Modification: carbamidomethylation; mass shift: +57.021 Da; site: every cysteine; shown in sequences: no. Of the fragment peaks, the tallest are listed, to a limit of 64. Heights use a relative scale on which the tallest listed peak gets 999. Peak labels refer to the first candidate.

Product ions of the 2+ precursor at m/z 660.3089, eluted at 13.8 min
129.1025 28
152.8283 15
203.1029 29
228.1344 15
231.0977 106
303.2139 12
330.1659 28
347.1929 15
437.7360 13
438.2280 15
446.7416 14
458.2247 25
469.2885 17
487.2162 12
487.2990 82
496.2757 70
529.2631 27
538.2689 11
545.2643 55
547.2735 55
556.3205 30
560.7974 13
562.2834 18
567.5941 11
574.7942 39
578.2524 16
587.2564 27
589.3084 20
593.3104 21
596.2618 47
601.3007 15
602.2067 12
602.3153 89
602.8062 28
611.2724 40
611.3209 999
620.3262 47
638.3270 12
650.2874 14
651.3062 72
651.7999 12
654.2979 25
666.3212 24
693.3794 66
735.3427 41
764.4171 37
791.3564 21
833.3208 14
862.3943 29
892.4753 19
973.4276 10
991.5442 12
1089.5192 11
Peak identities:
y1-18 129.1025
a2 203.1029
internal VQ 228.1344
b2 231.0977
y2 303.2139
b3 330.1659
y6-98^2+ 347.1929
y8-98^2+ 446.7416
b4 458.2247
y4-18 469.2885
y8-17^2+ 487.2162
y4 487.2990
y9-98^2+ 496.2757
b5 529.2631
b10-98^2+ 538.2689
y9^2+ 545.2643
y5-98 556.3205
y10-98^2+ 560.7974
b10-18^2+ 578.2524
b10^2+ 587.2564
precursor-98^2+ 611.3209
a6 638.3270
precursor-18^2+ 651.3062
precursor-17^2+ 651.7999
y5 654.2979
b6 666.3212
y6-98 693.3794
b7-98 735.3427
y7-98 764.4171
y6 791.3564
b7 833.3208
y7 862.3943
y8-98 892.4753
y8-17 973.4276
y9-98 991.5442
y9 1089.5192
Best candidate: TEVQAHS(+79.97)PSRK - 99%
Matched intensity: 80%
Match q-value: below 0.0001
Species: Homo sapiens
Order not shown by the fragments: T1-E2, P8-S9

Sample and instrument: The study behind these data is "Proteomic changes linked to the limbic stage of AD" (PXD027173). Source species: Homo sapiens. Conditions of this sample: material: brain tissue, entorhinal cortex; clinical group: Alzheimer's disease (Braak stage III-IV); extract: Fe(III)-IMAC phosphopeptide enrichment. Protease for the digest: trypsin. Mass spectrometer: Q Exactive HF. Fragmentation method: HCD.